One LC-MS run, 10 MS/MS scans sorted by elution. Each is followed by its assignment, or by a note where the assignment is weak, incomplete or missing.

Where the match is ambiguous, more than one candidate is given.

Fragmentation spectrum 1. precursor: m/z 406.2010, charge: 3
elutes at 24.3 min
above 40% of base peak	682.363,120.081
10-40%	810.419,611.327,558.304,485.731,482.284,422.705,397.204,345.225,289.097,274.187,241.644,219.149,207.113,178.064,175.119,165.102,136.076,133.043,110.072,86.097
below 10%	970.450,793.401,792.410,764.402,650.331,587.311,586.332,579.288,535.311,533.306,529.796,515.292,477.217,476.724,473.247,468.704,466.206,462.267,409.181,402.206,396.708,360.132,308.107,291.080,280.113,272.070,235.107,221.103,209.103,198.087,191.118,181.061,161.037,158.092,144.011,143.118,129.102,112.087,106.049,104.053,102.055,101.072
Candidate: VFC(cam)QAEHAVR - 0.75
Assignments: 120.08 = imm F; 682.36 = y6; 175.12 = y1; 219.15 = a2; 482.28 = y4; 345.23 = y3; 133.04 = imm C(cam); 611.33 = y5; 810.42 = y7; 274.19 = y2; 110.07 = imm H; 289.10 = C(cam)Q internal; 485.73 = y8 2+; 397.20 = y7-NH3 2+; 241.64 = y4 2+; 793.40 = y7-NH3; 101.07 = imm Q; 308.11 = FC(cam) internal; 396.71 = y7-H2O 2+; 477.22 = y8-NH3 2+; 476.72 = y8-H2O 2+; 466.21 = QAEH internal; 102.06 = imm E; 158.09 = y1-NH3; 792.41 = y7-H2O; 360.13 = C(cam)QA internal; 409.18 = AEHA internal; 970.45 = y8; 209.10 = HA internal; 280.11 = FC(cam)-CO internal; 112.09 = imm R-NH3

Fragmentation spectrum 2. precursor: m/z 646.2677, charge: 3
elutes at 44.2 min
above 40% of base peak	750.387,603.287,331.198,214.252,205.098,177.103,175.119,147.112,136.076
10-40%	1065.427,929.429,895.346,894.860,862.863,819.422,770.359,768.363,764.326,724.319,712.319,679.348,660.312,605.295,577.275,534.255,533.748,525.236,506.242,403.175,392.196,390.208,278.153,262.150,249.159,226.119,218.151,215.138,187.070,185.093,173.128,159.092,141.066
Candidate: FGEDAERYEDM(ox)ANNMK picked at isotope +1 - 0.99
Assignments: 136.08 = imm Y; 147.11 = y1; 205.10 = b2; 177.10 = a2; 862.86 = y15-CH4SO 2+; 278.15 = y2; 660.31 = y6-CH4SO; 392.20 = y3; 506.24 = y4; 724.32 = y6; 894.86 = y15 2+; 895.35 = b15 2+; 577.28 = y5; 403.18 = b7 2+

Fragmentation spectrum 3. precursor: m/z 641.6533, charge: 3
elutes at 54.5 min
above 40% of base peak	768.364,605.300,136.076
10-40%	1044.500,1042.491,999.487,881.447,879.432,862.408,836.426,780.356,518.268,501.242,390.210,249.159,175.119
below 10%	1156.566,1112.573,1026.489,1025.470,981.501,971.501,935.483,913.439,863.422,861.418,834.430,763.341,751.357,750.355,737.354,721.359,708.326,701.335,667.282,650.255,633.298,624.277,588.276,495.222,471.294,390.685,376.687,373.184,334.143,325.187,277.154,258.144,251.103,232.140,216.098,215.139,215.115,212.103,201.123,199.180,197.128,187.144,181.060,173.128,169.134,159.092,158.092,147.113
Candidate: (carb)-KNDHELVYLYSQGTGR - 0.45 or K(carb)NDHELVYLYSQGTGR - 0.40
Assignments for the leading candidate: 136.08 = imm Y; 605.30 = y6; 768.36 = y7; 390.21 = y4; 879.43 = b7; 518.27 = y5; 881.45 = y8; 1042.49 = b8; 780.36 = b6; 249.16 = YL-CO internal; 175.12 = y1; 862.41 = b7-NH3; 501.24 = y5-NH3; 667.28 = b5; 216.10 = SQ internal; 861.42 = b7-H2O; 1025.47 = b8-NH3; 763.34 = b6-NH3; 232.14 = y2; 373.18 = a3; 750.36 = y7-H2O; 390.69 = b6 2+; 334.14 = b5 2+; 158.09 = y1-NH3; 650.26 = b5-NH3; 215.12 = y2-NH3; 251.10 = YS internal; 588.28 = y6-NH3; 277.15 = YL internal; 495.22 = DHEL internal

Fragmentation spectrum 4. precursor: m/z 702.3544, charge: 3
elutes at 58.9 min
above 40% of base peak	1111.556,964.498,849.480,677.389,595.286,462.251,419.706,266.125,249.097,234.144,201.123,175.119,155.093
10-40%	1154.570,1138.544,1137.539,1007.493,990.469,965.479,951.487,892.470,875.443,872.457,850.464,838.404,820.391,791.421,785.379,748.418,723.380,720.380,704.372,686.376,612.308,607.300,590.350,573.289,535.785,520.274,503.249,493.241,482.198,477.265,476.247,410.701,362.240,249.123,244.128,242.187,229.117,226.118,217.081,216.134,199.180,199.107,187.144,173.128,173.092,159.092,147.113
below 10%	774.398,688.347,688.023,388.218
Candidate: none found

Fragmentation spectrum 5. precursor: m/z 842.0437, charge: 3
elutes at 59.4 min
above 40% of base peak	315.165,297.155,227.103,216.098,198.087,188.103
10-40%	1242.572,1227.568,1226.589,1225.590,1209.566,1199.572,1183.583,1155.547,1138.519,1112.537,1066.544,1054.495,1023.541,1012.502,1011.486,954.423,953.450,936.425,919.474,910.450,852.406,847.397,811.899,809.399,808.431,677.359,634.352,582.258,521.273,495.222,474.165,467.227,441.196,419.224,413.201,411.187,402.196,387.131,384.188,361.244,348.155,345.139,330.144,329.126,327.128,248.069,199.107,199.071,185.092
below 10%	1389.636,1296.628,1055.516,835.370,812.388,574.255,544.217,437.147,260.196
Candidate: NTVSC(cam)PEPSYFSTTTC(cam)K(carb)C(cam)TLK - 0.90
Assignments: 216.10 = b2; 198.09 = b2-H2O; 297.16 = b3-H2O; 315.17 = b3; 227.10 = PE internal; 188.10 = a2; 521.27 = y4; 953.45 = y7; 248.07 = SC(cam) internal; 1242.57 = y10; 852.41 = y6; 387.13 = C(cam)PE internal; 330.14 = PSY-H2O internal; 348.16 = PSY internal; 1054.50 = y8; 1155.55 = y9; 936.43 = y7-NH3; 361.24 = y3; 185.09 = PS internal; 384.19 = b4-H2O; 402.20 = b4; 495.22 = PSYF internal; 199.11 = PE-CO internal; 1138.52 = y9-NH3; 411.19 = PEPS internal; 582.26 = PSYFS internal; 199.07 = b2-NH3; 474.17 = SC(cam)PE internal; 260.20 = y2; 1389.64 = y11; 544.22 = b5-H2O; 835.37 = y6-NH3

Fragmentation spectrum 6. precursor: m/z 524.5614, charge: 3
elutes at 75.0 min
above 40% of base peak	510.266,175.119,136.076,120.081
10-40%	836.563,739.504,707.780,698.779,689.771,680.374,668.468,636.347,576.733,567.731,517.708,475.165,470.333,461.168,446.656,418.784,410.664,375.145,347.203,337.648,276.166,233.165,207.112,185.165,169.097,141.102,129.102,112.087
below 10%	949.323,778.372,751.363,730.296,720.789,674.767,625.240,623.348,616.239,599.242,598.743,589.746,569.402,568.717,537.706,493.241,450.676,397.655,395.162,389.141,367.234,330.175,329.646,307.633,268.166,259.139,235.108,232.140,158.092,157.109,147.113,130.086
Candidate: IFDSFEDGIYATR plus a calcium ion in place of two protons (+37.947 Da), site not determined - 0.90
Assignments: 120.08 = imm F; 510.27 = y4; 175.12 = y1; 136.08 = imm Y; 347.20 = y3; 680.37 = y6; 233.17 = a2; 276.17 = y2; 207.11 = SF-CO internal; 112.09 = imm R-NH3; 158.09 = y1-NH3; 259.14 = y2-NH3; 720.79 = y12-H2O 2+; 493.24 = y4-NH3; 235.11 = SF internal; 949.32 = b8; 599.24 = y10 2+ isotope; 623.35 = y5; 157.11 = y1-H2O; 589.75 = y10-H2O 2+; 778.37 = y7-NH3; 598.74 = y10 2+; 330.18 = y3-NH3

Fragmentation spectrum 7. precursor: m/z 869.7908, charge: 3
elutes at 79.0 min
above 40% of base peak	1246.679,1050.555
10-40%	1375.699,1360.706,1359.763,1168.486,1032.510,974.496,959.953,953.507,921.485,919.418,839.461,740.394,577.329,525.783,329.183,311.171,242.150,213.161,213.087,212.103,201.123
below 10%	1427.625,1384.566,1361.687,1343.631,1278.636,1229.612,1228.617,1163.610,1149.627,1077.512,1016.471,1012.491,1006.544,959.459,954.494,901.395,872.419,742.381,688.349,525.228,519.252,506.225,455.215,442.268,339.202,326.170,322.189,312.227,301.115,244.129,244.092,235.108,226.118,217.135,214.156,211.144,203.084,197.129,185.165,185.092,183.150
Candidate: SLQLGNEFDDKIPVPNVYSTLTR picked at isotope +1 - 0.98
Assignments: 1246.68 = y11; 1050.56 = y9; 740.39 = y6; 329.18 = b3; 839.46 = y7; 212.10 = PN internal; 201.12 = b2; 953.51 = y8; 525.78 = y9 2+; 242.15 = LQ internal; 577.33 = y5; 311.17 = b3-H2O; 1359.76 = y12; 197.13 = PV internal; 244.13 = DK internal; 742.38 = b7; 211.14 = IP internal; 214.16 = LQ-CO internal; 1149.63 = y10; 183.15 = IP-CO internal; 244.09 = NE internal; 301.12 = GNE internal; 506.23 = FDDK internal; 442.27 = b4; 872.42 = b8-NH3

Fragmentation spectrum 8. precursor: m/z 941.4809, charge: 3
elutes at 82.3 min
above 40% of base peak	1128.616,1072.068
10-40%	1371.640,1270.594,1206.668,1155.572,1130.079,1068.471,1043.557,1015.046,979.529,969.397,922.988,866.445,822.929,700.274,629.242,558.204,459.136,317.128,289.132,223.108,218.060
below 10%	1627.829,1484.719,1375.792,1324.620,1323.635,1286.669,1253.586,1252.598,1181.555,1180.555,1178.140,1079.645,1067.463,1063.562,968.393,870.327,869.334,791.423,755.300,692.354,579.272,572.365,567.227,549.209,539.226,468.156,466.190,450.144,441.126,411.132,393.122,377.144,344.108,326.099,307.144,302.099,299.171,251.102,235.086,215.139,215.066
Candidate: SYC(cam)GVLGGALLSPVSQSMATAAEGALRR - 0.40
Assignments: 1072.07 = y22 2+; 1128.62 = y23 2+; 1043.56 = y21 2+; 866.45 = y17 2+; 317.13 = C(cam)GV internal; 922.99 = y18 2+; 979.53 = y19 2+; 1206.67 = y25 2+; 223.11 = a2; 822.93 = y16 2+; 1015.05 = y20 2+; 218.06 = C(cam)G internal; 549.21 = b5-H2O; 539.23 = a5; 572.37 = y5; 567.23 = b5; 468.16 = b4; 450.14 = b4-H2O; 251.10 = b2; 1178.14 = y24 2+; 1627.83 = y16-NH3; 1286.67 = y26 2+; 411.13 = b3; 299.17 = LGGA internal; 1063.56 = y22-NH3 2+; 393.12 = b3-H2O

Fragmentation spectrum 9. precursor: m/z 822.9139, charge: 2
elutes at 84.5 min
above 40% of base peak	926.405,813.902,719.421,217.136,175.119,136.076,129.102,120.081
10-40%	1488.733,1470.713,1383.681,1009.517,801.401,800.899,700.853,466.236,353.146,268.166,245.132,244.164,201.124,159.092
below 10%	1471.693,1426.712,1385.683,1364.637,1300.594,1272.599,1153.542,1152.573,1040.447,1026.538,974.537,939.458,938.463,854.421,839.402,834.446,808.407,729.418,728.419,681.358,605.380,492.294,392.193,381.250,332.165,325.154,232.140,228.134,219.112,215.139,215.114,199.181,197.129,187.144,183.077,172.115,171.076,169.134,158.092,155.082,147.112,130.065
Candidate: MLSTWAVDNLFIGR, carrying a sodium ion in place of a proton (+21.982 Da) at an undetermined site - 0.90
Assignments: 926.41 = b8; 719.42 = y6; 175.12 = y1; 120.08 = imm F; 217.14 = a2; 813.90 = precursor-H2O 2+; 1470.71 = b13; 245.13 = b2; 1383.68 = y12-NH3; 159.09 = imm W; 1009.52 = y9-NH3; 700.85 = y12 2+; 201.12 = LS internal; 1153.54 = b10; 158.09 = y1-NH3; 839.40 = y7-NH3; 1040.45 = b9; 605.38 = y5; 232.14 = y2; 1300.59 = b11; 332.17 = b3; 228.13 = NL internal; 215.11 = y2-NH3; 492.29 = y4; 938.46 = y8-NH3; 1026.54 = y9

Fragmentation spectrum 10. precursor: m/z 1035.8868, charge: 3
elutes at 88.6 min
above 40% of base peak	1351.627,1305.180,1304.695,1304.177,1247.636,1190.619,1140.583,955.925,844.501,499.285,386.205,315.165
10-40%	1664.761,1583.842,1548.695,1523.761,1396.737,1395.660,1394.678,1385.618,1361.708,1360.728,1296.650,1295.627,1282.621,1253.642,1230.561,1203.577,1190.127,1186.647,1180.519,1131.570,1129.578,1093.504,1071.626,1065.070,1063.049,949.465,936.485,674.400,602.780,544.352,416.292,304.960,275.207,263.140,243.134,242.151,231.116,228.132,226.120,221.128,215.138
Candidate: SNLAIIDVGVVSGFEPWLDQVAVSGNLKR, carrying a sodium ion in place of a proton (+21.982 Da) at an undetermined site - 0.40
Assignments: 315.17 = b3; 386.21 = b4; 1190.62 = b12; 844.50 = y8; 1304.18 = y24 2+; 1247.64 = b13; 499.29 = b5; 1186.65 = y11; 1071.63 = y10; 1523.76 = b15; 1360.73 = y25 2+; 674.40 = y6; 1129.58 = y21 2+; 416.29 = y3

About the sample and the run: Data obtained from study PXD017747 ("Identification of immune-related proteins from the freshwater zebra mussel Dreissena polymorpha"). Source species: Dreissena polymorpha. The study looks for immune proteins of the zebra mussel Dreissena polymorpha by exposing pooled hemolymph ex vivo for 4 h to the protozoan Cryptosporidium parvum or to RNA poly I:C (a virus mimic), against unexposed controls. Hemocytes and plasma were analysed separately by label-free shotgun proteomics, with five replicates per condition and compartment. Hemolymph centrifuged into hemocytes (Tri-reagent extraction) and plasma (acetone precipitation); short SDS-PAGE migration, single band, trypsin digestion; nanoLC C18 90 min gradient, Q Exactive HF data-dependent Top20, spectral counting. Proteins were proteolysed with trypsin. Instrument = Q Exactive HF.